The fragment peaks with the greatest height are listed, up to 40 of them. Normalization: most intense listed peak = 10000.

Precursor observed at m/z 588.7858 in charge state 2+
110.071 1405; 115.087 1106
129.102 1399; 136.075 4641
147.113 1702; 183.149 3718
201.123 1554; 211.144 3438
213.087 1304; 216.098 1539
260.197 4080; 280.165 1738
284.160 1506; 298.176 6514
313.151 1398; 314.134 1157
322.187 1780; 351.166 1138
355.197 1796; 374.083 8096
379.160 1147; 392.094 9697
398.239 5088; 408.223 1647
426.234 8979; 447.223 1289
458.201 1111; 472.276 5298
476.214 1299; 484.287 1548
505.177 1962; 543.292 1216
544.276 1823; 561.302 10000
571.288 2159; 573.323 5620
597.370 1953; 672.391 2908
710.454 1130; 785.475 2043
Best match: C[+39.9949]TM[+15.9949]LVTPDLK
Estimated probability: 75%
Measured neutral mass: 1175.557 Da
Fragment matches: 392.09 b3 | 374.08 b3-H2O | 298.18 int(VTP) | 573.32 y5 | 472.28 y4 | 260.20 y2 | 672.39 y6 | 785.48 y7 | 505.18 b4 | 280.17 int(VTP-H2O) | 147.11 y1 | 129.10 y1-H2O | 314.13 int(TPD)

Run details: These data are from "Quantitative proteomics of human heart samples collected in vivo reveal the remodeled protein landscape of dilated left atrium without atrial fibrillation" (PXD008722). Sample organism: Homo sapiens. Recorded for this sample: material: right atrium biopsy; clinical group: mitral valve regurgitation; fraction: 1. The protease used was trypsin. Recorded with HCD fragmentation (instrument: Q Exactive).